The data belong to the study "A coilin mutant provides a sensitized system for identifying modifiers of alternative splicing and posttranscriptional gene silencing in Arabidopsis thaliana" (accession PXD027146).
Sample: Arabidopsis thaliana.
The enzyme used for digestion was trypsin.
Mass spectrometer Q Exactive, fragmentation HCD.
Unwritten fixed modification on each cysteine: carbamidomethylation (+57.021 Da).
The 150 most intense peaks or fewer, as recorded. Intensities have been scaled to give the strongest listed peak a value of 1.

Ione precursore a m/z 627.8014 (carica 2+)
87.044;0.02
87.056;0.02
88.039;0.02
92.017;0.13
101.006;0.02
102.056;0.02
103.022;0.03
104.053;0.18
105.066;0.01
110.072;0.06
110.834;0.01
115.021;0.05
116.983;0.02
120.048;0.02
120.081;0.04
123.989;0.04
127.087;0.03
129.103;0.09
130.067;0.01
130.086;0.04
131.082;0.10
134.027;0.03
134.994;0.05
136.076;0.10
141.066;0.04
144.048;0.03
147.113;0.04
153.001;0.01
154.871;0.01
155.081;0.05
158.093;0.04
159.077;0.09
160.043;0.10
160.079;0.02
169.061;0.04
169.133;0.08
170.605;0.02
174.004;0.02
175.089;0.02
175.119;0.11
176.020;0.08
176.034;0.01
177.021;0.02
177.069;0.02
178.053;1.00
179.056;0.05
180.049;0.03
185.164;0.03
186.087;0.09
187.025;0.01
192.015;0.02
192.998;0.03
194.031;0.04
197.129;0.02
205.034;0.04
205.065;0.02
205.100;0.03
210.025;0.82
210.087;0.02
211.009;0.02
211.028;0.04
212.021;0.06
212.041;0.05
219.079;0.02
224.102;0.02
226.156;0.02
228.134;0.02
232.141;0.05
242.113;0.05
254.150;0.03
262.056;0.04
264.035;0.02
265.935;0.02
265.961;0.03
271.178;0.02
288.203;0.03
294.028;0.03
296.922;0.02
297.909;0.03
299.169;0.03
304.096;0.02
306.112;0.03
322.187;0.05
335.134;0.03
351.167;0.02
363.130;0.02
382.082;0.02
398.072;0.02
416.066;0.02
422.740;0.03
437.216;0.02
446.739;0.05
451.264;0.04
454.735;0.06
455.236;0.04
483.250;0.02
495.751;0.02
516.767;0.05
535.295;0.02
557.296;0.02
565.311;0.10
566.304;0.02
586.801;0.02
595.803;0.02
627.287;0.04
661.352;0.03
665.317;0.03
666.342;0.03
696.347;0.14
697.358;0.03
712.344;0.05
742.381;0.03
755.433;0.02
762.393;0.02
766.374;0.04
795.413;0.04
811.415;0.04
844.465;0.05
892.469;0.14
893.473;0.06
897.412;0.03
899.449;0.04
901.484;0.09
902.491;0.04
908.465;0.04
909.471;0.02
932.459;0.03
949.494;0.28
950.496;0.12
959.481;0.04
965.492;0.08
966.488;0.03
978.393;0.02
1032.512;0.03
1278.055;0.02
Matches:
- SAM(ox)GPVMNYLR (very high, 99%)
PTMs: oxidation on M3 | Theoretical neutral mass: 1253.5897 Da | Precursor mass error: -1.1 ppm | Matched intensity: 26% | Bond coverage: 9 of 10 | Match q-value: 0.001 | Protein's organism: Arabidopsis thaliana | Neutral mass: 1253.588 Da | Peptide ends: one end was not made by the enzyme | Order not shown by the fragments: S1-A2
Assigned peaks:
87.06,Imm-N
104.05,Imm-M
131.08,a2
136.08,Imm-Y
141.07,b2-H2O
158.09,y1-NH3
159.08,b2
160.08,b2 isotope
175.12,y1
242.11,b3-CH4SO
254.15,internal-GPV
271.18,y2-NH3
288.20,y2
306.11,b3
363.13,b4
446.74,y7^2+
451.26,y3
565.31,y4
595.80,prec-CH4SO^2+
696.35,y5
795.41,y6
892.47,y7
893.47,y7 isotope
932.46,y8-NH3
949.49,y8
950.50,y8 isotope